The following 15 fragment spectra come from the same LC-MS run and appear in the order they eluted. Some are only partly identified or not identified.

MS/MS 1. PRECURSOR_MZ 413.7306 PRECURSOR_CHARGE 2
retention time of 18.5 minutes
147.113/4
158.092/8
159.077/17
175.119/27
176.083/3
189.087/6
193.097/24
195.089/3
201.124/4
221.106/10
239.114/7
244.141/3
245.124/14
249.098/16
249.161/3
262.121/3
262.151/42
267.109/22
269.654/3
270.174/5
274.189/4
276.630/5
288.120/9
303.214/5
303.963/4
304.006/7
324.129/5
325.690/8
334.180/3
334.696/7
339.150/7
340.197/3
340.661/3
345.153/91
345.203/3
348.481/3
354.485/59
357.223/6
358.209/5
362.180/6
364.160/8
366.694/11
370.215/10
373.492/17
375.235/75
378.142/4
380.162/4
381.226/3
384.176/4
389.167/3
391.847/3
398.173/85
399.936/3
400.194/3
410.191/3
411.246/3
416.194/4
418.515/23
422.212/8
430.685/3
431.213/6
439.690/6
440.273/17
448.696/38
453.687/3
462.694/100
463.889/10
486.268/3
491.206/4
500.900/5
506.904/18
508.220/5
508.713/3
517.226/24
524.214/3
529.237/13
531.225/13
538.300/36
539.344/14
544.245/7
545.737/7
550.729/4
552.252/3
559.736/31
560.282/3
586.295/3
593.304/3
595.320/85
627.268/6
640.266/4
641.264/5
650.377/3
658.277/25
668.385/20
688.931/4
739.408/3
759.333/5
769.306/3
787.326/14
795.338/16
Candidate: SAEVHRK
Match probability: 85%
Error: +1.1 ppm | Explained intensity: 9% | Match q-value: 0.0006
Fragment annotation:
m/z 147.113: y1
m/z 303.214: y2
m/z 440.273: y3
m/z 539.344: y4
m/z 270.174: y4(2+)
m/z 668.385: y5
m/z 334.696: y5(2+)
m/z 370.215: y6(2+)
m/z 159.077: b2
m/z 288.120: b3
m/z 650.377: y5-H2O
m/z 325.690: y5-H2O(2+)

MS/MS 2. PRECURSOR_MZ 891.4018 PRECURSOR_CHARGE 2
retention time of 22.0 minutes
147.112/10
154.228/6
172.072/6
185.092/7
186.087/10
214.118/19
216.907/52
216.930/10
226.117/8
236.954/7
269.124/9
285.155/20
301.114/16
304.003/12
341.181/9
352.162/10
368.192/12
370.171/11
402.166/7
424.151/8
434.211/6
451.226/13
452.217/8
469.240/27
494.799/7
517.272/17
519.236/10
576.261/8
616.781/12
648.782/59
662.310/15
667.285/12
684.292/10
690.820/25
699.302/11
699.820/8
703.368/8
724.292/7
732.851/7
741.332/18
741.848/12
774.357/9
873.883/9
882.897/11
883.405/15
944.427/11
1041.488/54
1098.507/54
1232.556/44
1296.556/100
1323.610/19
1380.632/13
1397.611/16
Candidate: NGETGPQGPP[Oxidation]GPTGP[Oxidation]SGDK
Match probability: 70%
Fragment annotation:
m/z 147.112: y1
m/z 519.236: y5
m/z 576.261: y6
m/z 774.357: y8
m/z 944.427: y10
m/z 1041.488: y11
m/z 1098.507: y12
m/z 1323.610: y14
m/z 662.310: y14(2+)
m/z 1380.632: y15
m/z 690.820: y15(2+)
m/z 172.072: b2
m/z 301.114: b3
m/z 402.166: b4
m/z 684.292: b7
m/z 724.292: b8-NH3
m/z 882.897: p-NH3(2+)
m/z 883.405: p-NH3(2+) iso1

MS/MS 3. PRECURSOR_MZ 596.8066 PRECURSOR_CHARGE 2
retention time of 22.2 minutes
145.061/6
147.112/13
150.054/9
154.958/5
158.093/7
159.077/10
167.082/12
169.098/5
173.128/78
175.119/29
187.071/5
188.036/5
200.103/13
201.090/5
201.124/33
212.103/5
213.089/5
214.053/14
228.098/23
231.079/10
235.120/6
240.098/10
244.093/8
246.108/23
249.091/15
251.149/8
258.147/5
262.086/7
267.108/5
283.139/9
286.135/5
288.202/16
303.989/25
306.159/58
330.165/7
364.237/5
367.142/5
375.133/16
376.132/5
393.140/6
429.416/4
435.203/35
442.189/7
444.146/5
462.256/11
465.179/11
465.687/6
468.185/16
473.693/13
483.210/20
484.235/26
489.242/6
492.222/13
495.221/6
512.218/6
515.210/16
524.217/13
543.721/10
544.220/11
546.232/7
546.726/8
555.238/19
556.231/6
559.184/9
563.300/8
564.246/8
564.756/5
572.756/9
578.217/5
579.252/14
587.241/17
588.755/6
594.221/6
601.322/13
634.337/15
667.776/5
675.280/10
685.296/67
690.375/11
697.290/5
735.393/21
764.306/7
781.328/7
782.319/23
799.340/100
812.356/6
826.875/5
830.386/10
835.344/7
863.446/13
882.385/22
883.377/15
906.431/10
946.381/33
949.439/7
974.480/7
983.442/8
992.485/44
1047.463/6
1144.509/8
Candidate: TVEQTATTVN[Deamidated]K
Match probability: 98%
Error: +0.3 ppm | Explained intensity: 18% | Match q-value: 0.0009
Fragment annotation:
m/z 147.112: y1
m/z 462.256: y4
m/z 563.300: y5
m/z 634.337: y6
m/z 735.393: y7
m/z 863.446: y8
m/z 992.485: y9
m/z 201.124: b2
m/z 330.165: b3
m/z 974.480: y9-H2O
m/z 173.128: a2

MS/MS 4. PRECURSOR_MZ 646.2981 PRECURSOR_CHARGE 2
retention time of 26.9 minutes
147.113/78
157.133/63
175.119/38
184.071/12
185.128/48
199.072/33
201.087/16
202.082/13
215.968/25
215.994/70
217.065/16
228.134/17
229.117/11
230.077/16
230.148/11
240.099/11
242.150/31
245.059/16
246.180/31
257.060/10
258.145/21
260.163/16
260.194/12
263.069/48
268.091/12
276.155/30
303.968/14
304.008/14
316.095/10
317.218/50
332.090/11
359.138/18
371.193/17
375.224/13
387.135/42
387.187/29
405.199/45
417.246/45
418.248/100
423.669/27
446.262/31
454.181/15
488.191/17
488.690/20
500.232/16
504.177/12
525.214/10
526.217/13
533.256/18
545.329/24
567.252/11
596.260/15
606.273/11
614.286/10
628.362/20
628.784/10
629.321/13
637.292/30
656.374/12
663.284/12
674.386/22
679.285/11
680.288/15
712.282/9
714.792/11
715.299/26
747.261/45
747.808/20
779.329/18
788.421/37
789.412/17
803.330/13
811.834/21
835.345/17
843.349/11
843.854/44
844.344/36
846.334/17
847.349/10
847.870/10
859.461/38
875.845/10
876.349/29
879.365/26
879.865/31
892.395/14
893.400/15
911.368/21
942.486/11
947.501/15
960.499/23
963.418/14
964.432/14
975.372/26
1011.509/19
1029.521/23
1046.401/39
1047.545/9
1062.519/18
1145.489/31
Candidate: M[Oxidation]DS[Dehydrated]TANEVEAVK
Match probability: 70%
Also possible: M[Oxidation]DST[Dehydrated]ANEVEAVK - 15%
The fragments leave the site open.
Fragment annotation (top candidate):
m/z 147.113: y1
m/z 246.180: y2
m/z 317.218: y3
m/z 446.262: y4
m/z 545.329: y5
m/z 788.421: y7
m/z 859.461: y8
m/z 960.499: y9
m/z 1029.521: y10
m/z 263.069: b2
m/z 332.090: b3
m/z 504.177: b5
m/z 747.261: b7
m/z 846.334: b8
m/z 975.372: b9
m/z 1046.401: b10
m/z 1145.489: b11
m/z 942.486: y9-H2O
m/z 1011.509: y10-H2O
m/z 199.072: b2-CH4SO
m/z 245.059: b2-H2O
m/z 268.091: b3-CH4SO
m/z 911.368: b9-CH4SO
m/z 637.292: p-H2O(2+)

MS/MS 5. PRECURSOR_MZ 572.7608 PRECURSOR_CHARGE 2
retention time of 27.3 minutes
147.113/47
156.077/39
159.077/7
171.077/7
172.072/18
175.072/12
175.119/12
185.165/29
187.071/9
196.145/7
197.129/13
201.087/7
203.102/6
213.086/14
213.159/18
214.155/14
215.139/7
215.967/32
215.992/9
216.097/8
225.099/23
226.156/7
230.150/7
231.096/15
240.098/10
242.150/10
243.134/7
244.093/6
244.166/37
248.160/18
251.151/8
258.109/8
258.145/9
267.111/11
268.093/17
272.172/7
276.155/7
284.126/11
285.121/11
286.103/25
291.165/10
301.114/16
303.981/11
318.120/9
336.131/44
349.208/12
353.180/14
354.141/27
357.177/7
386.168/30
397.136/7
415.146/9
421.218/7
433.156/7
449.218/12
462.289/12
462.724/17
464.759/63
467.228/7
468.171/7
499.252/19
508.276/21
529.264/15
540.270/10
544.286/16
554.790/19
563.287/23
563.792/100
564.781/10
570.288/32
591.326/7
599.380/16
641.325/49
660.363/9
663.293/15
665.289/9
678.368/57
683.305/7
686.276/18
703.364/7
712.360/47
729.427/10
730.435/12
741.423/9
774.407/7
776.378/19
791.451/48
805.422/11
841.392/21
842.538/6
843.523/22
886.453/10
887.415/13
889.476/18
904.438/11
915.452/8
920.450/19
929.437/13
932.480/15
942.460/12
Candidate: DSTEAAAITEH
Match probability: 99%
Error: +2.3 ppm | Explained intensity: 20% | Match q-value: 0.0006
Fragment annotation:
m/z 156.077: y1
m/z 285.121: y2
m/z 386.168: y3
m/z 499.252: y4
m/z 570.288: y5
m/z 641.325: y6
m/z 712.360: y7
m/z 841.392: y8
m/z 942.460: y9
m/z 433.156: b4
m/z 267.111: y2-H2O
m/z 462.724: y9-H2O(2+)
m/z 286.103: b3-H2O
m/z 415.146: b4-H2O
m/z 175.072: a2

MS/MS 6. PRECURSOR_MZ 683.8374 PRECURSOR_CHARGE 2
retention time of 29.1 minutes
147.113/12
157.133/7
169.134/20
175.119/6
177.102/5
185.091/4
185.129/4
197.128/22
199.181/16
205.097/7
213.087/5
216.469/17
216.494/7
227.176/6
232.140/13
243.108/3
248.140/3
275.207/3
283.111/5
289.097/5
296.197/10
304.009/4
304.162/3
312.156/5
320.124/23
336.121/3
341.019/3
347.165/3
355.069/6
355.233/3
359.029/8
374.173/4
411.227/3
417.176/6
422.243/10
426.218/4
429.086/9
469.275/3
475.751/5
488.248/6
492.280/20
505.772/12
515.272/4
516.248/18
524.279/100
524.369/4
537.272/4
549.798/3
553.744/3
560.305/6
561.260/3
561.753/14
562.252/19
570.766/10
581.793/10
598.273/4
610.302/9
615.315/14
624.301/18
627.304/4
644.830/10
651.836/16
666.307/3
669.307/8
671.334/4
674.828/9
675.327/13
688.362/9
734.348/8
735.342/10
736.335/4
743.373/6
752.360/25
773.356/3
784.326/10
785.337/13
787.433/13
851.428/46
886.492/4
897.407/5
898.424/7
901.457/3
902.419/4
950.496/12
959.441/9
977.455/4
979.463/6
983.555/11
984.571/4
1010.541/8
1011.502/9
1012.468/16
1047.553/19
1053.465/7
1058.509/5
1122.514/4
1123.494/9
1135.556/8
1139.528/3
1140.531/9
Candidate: LIQN[Deamidated]LDANHDGR
Match probability: 90%
Also possible: LIQ[Deamidated]NLDANHDGR - 5%
The fragments leave the site open.
Error: -2.5 ppm | Explained intensity: 17% | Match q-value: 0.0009
Fragment annotation (top candidate):
m/z 175.119: y1
m/z 232.140: y2
m/z 347.165: y3
m/z 598.273: y5
m/z 669.307: y6
m/z 784.326: y7
m/z 897.407: y8
m/z 570.766: y10(2+)
m/z 627.304: y11(2+)
m/z 227.176: b2
m/z 355.233: b3
m/z 1135.556: b10
m/z 1122.514: y10-H2O
m/z 1123.494: y10-NH3
m/z 561.753: y10-H2O(2+)
m/z 562.252: y10-NH3(2+)
m/z 199.181: a2
m/z 674.828: p-H2O(2+)
m/z 675.327: p-NH3(2+)

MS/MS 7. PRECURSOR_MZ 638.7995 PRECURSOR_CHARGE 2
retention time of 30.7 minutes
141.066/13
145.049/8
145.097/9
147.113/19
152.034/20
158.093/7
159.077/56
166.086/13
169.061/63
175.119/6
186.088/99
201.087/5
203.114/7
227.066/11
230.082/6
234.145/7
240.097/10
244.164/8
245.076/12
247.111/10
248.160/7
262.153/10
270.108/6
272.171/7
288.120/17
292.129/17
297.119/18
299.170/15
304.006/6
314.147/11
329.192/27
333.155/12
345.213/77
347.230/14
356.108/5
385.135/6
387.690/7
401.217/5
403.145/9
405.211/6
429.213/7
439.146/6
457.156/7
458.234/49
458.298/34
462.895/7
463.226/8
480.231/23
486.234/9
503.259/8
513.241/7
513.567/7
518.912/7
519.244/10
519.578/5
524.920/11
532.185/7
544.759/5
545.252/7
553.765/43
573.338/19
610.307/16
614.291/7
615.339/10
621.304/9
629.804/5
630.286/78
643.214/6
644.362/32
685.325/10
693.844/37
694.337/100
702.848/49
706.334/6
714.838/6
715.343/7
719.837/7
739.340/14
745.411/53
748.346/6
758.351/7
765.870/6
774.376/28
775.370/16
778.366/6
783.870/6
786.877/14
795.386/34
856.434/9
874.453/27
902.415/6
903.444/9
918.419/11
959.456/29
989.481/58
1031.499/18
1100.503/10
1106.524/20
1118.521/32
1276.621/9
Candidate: SAEDETADLPTK
Match probability: 99%
Error: +1.1 ppm | Explained intensity: 32% | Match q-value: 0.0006
Fragment annotation:
m/z 147.113: y1
m/z 248.160: y2
m/z 345.213: y3
m/z 458.298: y4
m/z 644.362: y6
m/z 745.411: y7
m/z 874.453: y8
m/z 989.481: y9
m/z 1118.521: y10
m/z 159.077: b2
m/z 288.120: b3
m/z 403.145: b4
m/z 532.185: b5
m/z 856.434: y8-H2O
m/z 429.213: y8-NH3(2+)
m/z 486.234: y9-H2O(2+)
m/z 1100.503: y10-H2O
m/z 141.066: b2-H2O
m/z 270.108: b3-H2O
m/z 385.135: b4-H2O
m/z 630.286: p-NH3(2+)

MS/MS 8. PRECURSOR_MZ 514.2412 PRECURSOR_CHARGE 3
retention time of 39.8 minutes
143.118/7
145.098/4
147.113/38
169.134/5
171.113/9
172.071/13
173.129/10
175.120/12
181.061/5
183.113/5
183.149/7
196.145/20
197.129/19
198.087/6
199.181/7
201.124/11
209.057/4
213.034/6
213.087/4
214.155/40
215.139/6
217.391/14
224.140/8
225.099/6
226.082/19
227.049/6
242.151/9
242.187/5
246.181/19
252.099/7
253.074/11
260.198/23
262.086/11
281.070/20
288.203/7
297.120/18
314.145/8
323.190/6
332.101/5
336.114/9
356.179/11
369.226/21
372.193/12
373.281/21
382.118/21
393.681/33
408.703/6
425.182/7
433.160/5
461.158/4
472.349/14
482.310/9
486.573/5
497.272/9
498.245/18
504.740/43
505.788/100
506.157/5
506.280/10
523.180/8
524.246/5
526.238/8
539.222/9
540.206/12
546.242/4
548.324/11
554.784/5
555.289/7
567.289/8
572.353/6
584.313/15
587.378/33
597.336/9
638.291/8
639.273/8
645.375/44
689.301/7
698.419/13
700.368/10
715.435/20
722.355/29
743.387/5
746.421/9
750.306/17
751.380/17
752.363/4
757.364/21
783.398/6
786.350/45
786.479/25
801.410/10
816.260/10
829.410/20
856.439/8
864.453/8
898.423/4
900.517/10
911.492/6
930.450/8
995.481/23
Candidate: TC[Carbamidomethyl]GNIPDLDHGDVK
Match probability: 90%
Error: +2.0 ppm | Explained intensity: 10% | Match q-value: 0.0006
Fragment annotation:
m/z 147.113: y1
m/z 246.181: y2
m/z 555.289: y5
m/z 783.398: y7
m/z 898.423: y8
m/z 995.481: y9
m/z 498.245: y9(2+)
m/z 554.784: y10(2+)
m/z 262.086: b2
m/z 639.273: b12-H2O(2+)

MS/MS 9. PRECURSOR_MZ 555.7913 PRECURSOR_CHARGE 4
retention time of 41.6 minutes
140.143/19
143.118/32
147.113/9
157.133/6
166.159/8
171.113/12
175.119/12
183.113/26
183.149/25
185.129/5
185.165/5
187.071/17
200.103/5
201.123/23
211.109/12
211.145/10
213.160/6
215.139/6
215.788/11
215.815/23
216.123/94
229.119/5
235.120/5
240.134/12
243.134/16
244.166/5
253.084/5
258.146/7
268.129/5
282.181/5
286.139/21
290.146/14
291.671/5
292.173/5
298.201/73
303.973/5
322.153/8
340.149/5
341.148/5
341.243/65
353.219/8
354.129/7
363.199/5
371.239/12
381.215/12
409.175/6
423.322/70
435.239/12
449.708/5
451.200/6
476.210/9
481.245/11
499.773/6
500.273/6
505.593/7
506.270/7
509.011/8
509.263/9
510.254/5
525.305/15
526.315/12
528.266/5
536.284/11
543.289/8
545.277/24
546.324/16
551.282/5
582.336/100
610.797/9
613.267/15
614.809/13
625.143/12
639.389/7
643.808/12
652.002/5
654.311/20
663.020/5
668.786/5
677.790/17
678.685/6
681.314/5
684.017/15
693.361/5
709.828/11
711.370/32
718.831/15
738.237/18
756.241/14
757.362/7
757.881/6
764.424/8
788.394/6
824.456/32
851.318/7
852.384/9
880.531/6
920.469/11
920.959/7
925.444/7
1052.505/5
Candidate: AVPIAQKPEPHSLSNDTLM[Oxidation]R
Match probability: 90%
Error: -0.3 ppm | Explained intensity: 11% | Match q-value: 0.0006
Fragment annotation:
m/z 175.119: y1
m/z 322.153: y2
m/z 435.239: y3
m/z 536.284: y4
m/z 852.384: y7
m/z 1052.505: y9
m/z 643.808: y11(2+)
m/z 684.017: y18(3+)
m/z 171.113: b2
m/z 371.239: y3-CH4SO
m/z 788.394: y7-CH4SO
m/z 143.118: a2
m/z 551.282: p-H2O(4+)

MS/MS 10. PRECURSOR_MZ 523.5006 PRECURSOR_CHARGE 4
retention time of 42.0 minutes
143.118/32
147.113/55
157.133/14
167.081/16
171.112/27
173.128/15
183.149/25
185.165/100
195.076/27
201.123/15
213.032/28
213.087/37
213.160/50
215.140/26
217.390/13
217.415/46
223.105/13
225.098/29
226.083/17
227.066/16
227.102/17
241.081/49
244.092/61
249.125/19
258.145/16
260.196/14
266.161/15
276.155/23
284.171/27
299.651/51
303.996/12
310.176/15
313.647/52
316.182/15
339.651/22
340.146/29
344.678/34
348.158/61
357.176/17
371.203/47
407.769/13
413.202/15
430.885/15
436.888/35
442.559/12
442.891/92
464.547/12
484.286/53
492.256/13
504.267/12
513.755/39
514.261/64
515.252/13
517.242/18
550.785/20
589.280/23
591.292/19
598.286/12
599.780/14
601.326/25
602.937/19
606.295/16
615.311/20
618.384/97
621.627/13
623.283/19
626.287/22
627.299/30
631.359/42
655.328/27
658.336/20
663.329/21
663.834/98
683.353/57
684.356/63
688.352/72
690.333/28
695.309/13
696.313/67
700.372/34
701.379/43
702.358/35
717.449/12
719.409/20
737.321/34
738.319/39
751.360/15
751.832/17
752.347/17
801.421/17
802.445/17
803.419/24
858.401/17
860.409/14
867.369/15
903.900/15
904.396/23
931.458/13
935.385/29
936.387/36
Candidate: no peptide assigned

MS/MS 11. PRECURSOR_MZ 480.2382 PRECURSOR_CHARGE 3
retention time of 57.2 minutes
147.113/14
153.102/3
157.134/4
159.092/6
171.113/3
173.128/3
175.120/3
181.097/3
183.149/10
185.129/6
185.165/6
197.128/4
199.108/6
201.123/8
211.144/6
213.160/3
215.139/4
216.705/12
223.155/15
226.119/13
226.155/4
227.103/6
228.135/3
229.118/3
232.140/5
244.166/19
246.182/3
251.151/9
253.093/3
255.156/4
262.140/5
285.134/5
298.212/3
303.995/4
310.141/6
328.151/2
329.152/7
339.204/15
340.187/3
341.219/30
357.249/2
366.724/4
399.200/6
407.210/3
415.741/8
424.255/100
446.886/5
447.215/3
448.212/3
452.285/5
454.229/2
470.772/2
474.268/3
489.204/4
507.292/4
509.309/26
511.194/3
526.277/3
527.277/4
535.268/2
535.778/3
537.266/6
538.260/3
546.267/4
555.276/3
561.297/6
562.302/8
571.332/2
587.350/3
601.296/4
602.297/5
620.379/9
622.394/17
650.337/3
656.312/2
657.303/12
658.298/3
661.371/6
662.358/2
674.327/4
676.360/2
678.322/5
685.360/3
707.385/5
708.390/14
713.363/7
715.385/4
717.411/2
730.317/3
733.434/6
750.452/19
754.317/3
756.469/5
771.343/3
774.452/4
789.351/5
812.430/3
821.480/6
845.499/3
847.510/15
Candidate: no confident match

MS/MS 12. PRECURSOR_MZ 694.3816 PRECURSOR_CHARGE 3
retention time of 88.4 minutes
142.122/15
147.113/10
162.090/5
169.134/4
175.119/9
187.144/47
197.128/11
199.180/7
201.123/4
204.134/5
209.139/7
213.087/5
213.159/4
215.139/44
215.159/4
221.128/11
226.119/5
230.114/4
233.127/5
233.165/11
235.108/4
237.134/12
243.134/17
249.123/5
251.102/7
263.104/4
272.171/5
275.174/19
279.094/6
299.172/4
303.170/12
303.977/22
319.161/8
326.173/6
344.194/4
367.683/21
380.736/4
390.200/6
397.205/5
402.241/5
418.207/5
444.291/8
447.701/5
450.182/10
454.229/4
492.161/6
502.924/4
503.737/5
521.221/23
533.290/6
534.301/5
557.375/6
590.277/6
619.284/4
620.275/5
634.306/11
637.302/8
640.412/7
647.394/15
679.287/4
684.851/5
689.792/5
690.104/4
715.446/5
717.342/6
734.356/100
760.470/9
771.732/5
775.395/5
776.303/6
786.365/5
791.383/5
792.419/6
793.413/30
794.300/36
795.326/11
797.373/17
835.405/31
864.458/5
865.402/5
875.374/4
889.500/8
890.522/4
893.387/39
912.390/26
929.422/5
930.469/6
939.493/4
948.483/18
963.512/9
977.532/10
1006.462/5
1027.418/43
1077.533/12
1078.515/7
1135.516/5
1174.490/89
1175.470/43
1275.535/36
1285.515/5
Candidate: HVPSLILETQGIPYTLN[Deamidated]GK
Match probability: 80%
Fragment annotation:
m/z 147.113: y1
m/z 204.134: y2
m/z 319.161: y3
m/z 533.290: y5
m/z 793.413: y7
m/z 397.205: y7(2+)
m/z 963.512: y9
m/z 237.134: b2
m/z 534.301: b5
m/z 647.394: b6
m/z 760.470: b7
m/z 380.736: b7(2+)
m/z 889.500: b8
m/z 939.493: b17(2+)
m/z 775.395: y7-H2O
m/z 209.139: a2

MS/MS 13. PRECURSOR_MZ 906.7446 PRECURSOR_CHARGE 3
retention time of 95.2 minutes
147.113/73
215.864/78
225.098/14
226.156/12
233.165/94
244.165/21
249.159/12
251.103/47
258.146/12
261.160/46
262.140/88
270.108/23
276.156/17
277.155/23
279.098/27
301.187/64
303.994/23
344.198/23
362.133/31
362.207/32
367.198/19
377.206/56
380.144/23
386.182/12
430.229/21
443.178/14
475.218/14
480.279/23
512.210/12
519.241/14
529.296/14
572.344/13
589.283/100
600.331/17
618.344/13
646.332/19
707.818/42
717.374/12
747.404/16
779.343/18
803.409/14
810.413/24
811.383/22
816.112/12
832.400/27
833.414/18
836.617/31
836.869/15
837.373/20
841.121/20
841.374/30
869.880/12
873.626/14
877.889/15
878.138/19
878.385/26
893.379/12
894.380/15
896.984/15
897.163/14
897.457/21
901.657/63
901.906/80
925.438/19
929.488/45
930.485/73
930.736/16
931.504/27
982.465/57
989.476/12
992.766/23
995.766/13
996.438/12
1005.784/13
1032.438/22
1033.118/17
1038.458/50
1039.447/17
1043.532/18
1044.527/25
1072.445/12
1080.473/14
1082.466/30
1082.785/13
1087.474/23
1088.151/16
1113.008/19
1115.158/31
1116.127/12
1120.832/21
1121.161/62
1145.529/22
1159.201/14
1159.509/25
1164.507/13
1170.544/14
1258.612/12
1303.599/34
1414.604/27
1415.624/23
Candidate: DYTIWLAHSTDPGDYGDGC[Carbamidomethyl]ILGYK as its M+1 isotope
Match probability: 99%
Explained intensity: 22% | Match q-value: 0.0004
Fragment annotation:
m/z 147.113: y1
m/z 367.198: y3
m/z 480.279: y4
m/z 377.206: y6(2+)
m/z 810.413: y7
m/z 925.438: y8
m/z 982.465: y9
m/z 1145.529: y10
m/z 1414.604: y13
m/z 707.818: y13(2+)
m/z 1113.008: y20(2+)
m/z 279.098: b2
m/z 380.144: b3
m/z 1303.599: b11
m/z 362.133: b3-H2O
m/z 475.218: b4-H2O
m/z 1170.544: b10-H2O
m/z 251.103: a2
m/z 270.108: internal DPG

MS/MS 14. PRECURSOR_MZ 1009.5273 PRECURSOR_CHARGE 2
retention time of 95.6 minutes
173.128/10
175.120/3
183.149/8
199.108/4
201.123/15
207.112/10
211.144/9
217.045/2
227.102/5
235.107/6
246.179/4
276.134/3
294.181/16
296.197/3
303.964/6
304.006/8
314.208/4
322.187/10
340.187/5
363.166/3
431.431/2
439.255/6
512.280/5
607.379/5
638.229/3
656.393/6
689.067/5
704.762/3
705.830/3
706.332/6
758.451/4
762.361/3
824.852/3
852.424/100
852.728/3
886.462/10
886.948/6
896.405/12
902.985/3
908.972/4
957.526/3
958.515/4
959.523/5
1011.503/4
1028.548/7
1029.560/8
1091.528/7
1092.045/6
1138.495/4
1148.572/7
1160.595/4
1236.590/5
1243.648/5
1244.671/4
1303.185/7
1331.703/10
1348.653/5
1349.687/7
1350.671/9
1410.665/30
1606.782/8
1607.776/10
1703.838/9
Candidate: TVLPPVPANSFQLESDFR as its M+1 isotope
Match probability: 90%
Explained intensity: 57% | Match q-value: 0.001
Fragment annotation:
m/z 175.120: y1
m/z 322.187: y2
m/z 1410.665: y12
m/z 705.830: y12(2+)
m/z 1606.782: y14
m/z 1703.838: y15
m/z 852.424: y15(2+)
m/z 908.972: y16(2+)
m/z 201.123: b2
m/z 314.208: b3
m/z 607.379: b6
m/z 296.197: b3-H2O
m/z 959.523: b10-NH3
m/z 173.128: a2
m/z 183.149: internal LP-CO
m/z 207.112: internal SF-CO
m/z 211.144: internal LP
m/z 235.107: internal SF
m/z 276.134: internal FQ
m/z 294.181: internal PPV
m/z 363.166: internal SFQ
m/z 706.332: y12(2+) iso1
m/z 1607.776: y14 iso1

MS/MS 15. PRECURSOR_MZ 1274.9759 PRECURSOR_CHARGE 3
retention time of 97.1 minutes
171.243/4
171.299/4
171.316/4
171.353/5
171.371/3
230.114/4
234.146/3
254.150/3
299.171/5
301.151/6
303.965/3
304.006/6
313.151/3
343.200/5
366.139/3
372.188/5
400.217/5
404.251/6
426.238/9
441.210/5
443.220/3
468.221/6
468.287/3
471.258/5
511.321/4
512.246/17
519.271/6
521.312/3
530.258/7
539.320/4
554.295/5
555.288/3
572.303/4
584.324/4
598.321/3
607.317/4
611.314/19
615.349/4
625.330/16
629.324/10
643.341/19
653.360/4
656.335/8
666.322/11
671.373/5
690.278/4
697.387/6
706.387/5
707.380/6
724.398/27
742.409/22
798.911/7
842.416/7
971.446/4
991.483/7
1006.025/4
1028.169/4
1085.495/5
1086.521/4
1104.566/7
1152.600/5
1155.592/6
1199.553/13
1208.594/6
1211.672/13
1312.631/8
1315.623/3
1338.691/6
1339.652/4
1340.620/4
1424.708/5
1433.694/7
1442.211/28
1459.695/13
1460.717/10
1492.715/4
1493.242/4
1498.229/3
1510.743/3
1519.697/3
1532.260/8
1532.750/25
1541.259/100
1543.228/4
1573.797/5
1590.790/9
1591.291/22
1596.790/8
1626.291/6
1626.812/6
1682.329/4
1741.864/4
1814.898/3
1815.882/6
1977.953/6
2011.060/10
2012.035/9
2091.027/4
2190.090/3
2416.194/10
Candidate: LSAATQAVPTPNQQPEVLYNQIFINNEWHDAVSK
Match probability: 99%
Error: +1.2 ppm | Explained intensity: 61% | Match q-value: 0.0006
Fragment annotation:
m/z 234.146: y2
m/z 404.251: y4
m/z 519.271: y5
m/z 656.335: y6
m/z 842.416: y7
m/z 971.446: y8
m/z 1085.495: y9
m/z 1199.553: y10
m/z 1312.631: y11
m/z 1459.695: y12
m/z 1814.898: y15
m/z 1977.953: y16
m/z 2091.027: y17
m/z 2190.090: y18
m/z 2416.194: y20
m/z 1208.594: y20(2+)
m/z 1442.211: y24(2+)
m/z 1492.715: y25(2+)
m/z 1541.259: y26(2+)
m/z 1590.790: y27(2+)
m/z 1626.291: y28(2+)
m/z 343.200: b4
m/z 572.303: b6
m/z 643.341: b7
m/z 742.409: b8
m/z 1433.694: y24-NH3(2+)
m/z 1532.260: y26-H2O(2+)
m/z 1532.750: y26-NH3(2+)
m/z 254.150: b3-H2O
m/z 426.238: b5-H2O
m/z 554.295: b6-H2O
m/z 555.288: b6-NH3
m/z 625.330: b7-H2O
m/z 724.398: b8-H2O
m/z 615.349: a7
m/z 230.114: internal TQ
m/z 299.171: internal QAV
m/z 301.151: internal ATQ
m/z 313.151: internal TPN
m/z 372.188: internal AATQ
m/z 400.217: internal TQAV
m/z 441.210: internal TPNQ
m/z 468.221: internal PNQQ
m/z 666.322: internal PTPNQQ
m/z 1591.291: y27(2+) iso1

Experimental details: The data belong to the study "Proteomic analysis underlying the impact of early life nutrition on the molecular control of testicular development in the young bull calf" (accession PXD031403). Species of origin: Bos taurus. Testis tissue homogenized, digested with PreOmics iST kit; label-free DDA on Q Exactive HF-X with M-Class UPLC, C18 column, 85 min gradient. Sample details: material: testes parenchyma. The digest was prepared with trypsin. The spectra were recorded with HCD fragmentation.